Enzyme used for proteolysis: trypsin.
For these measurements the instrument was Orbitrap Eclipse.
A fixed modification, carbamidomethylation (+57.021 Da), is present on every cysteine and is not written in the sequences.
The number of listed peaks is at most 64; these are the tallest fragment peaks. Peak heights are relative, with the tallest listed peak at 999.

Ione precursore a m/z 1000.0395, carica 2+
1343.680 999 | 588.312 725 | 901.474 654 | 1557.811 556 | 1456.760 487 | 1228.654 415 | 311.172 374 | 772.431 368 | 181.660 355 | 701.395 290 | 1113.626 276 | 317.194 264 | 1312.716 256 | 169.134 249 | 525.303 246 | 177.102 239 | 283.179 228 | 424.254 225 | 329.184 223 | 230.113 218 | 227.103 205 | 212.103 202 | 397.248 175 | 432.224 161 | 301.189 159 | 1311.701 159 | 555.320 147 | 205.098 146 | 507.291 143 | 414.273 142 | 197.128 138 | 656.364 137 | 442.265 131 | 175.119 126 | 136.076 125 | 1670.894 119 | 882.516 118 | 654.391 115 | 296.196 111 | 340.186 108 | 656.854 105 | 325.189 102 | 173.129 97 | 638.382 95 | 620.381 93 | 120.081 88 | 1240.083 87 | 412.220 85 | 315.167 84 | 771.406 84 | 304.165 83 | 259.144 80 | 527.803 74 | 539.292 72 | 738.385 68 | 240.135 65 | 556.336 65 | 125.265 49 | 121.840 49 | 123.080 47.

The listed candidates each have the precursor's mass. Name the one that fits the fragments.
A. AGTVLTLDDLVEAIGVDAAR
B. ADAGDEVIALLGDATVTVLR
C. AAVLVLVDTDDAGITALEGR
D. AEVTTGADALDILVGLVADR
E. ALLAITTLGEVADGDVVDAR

Final answer: A, AGTVLTLDDLVEAIGVDAAR. In terms of matched b and y ions, the counts are 16 for A, 1 for B, 2 for C, 1 for D and 1 for E.

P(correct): 99%
Peak assignments:
ion	m/z
y1	175.119
y3	317.194
y4	432.224
y6	588.312
y7	701.395
y8	772.431
y9	901.474
y11	1113.626
y12	1228.654
y13	1343.680
y14	1456.760
y15	1557.811
y16	1670.894
b3	230.113
b4	329.184
b5	442.265
b3-18	212.103
b4-18	311.172
b5-18	424.254
b6-18	525.303
b7-18	638.382
a4	301.189
a5	414.273